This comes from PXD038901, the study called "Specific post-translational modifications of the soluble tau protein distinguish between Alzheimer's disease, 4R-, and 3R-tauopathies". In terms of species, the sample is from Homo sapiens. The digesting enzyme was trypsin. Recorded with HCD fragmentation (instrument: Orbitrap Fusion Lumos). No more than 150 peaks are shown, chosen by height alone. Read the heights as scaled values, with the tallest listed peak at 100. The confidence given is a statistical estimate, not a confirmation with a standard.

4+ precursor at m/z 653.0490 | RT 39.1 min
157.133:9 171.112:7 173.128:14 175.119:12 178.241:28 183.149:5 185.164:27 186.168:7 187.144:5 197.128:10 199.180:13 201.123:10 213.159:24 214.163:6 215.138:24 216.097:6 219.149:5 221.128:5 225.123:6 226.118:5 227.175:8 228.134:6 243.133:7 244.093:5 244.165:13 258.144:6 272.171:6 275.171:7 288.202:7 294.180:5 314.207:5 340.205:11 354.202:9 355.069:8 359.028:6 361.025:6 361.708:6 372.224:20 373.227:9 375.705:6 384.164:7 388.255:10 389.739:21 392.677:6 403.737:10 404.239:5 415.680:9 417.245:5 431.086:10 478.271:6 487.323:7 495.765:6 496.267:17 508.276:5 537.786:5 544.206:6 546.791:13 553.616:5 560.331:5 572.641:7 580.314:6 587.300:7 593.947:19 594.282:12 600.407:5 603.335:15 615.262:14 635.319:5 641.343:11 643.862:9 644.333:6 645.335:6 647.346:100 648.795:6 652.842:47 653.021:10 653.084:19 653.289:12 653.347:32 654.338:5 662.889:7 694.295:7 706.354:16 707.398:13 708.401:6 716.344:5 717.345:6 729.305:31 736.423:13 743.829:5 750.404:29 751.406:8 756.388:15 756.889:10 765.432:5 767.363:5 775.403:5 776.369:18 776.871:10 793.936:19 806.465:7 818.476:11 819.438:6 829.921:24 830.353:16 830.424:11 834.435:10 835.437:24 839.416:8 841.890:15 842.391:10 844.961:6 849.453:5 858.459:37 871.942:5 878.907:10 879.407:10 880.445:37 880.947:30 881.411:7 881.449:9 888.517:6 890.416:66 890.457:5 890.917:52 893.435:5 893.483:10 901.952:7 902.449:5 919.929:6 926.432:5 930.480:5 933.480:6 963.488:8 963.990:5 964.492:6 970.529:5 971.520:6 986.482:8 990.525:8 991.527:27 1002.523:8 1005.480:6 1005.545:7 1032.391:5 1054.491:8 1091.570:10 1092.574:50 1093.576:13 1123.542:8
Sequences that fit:
1) (carb)-DRWNNTPMDEALHFGHHDVFK - 60%
2) other - 40%
Fragment ions: 890.416 = y15(2+), 890.917 = y15(2+) isotope, 729.305 = b5, 593.947 = y15(3+), 776.369 = y13(2+), 830.353 = b6, 841.890 = y14(2+), 615.262 = b4, 594.282 = y15(3+) isotope, 197.128 = y3(2+), 776.871 = y13(2+) isotope, 842.391 = y14(2+) isotope, 415.680 = b6(2+), 1123.542 = y9, 986.482 = y8, 839.416 = y7, 881.411 = y15-H2O(2+), 648.795 = p-NH3(4+), 645.335 = y5, 508.276 = y4, 294.180 = y2, 767.363 = y13-H2O(2+)